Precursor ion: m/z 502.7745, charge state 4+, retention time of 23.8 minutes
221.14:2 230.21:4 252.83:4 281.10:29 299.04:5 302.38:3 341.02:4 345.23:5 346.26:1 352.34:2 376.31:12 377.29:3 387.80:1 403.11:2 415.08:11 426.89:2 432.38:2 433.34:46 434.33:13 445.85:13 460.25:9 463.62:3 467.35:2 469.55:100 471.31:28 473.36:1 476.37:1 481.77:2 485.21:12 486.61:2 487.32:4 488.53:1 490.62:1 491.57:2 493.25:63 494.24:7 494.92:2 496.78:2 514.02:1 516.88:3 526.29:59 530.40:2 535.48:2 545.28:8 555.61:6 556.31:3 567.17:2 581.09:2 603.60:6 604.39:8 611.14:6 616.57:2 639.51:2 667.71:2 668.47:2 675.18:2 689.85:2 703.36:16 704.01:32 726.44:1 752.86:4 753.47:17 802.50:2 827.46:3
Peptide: (tmt)-DPNFVHSGHGGAVAGK(tmt) [99%]
Elemental formula: C83[13C]8H140N24[15N]2O25
Theoretical neutral mass: 2007.0692 Da
Bonds covered: 9 of 15
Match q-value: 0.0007
Source protein: INO80 complex subunit C (INO80C, Q6PI98)
Organism: Homo sapiens
Residues the ladder does not order: P2-N3, F4-H6, S7-G10
Annotation:
221.14 2 unknown
230.21 4 unknown
252.83 4 y3++
281.10 29 unknown
299.04 5 unknown
302.38 3 y4++
341.02 4 unknown
345.23 5 b1
346.26 1 unknown
352.34 2 unknown
376.31 12 y1
377.29 3 y1 M+1
387.80 1 unknown
403.11 2 unknown
415.08 11 unknown
426.89 2 unknown
432.38 2 unknown
433.34 46 y2
434.33 13 y2 M+1
445.85 13 b11+++
460.25 9 unknown
463.62 3 unknown
467.35 2 unknown
469.55 100 b12+++
471.31 28 unknown
473.36 1 unknown
476.37 1 unknown
481.77 2 unknown
485.21 12 y13+++
486.61 2 unknown
487.32 4 y3-NH3
488.53 1 unknown
490.62 1 unknown
491.57 2 unknown
493.25 63 unknown
494.24 7 unknown
494.92 2 unknown
496.78 2 unknown
514.02 1 unknown
516.88 3 unknown
526.29 59 b14+++ or y10-H2O++
530.40 2 unknown
535.48 2 y10++
545.28 8 unknown
555.61 6 unknown
556.31 3 b3
567.17 2 unknown
581.09 2 unknown
603.60 6 unknown
604.39 8 unknown
611.14 6 unknown
616.57 2 unknown
639.51 2 b10++
667.71 2 unknown
668.47 2 unknown
675.18 2 unknown
689.85 2 unknown
703.36 16 b4 or b12++
704.01 32 unknown
726.44 1 unknown
752.86 4 b13++
753.47 17 unknown
802.50 2 unknown
827.46 3 unknown

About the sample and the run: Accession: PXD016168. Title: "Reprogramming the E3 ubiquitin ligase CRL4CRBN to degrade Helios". Derived from Homo sapiens. The proteins underwent trypsin digestion. Fragmentation: CID; instrument: Orbitrap Fusion Lumos. The fragment scans are low resolution (about ±0.5 m/z).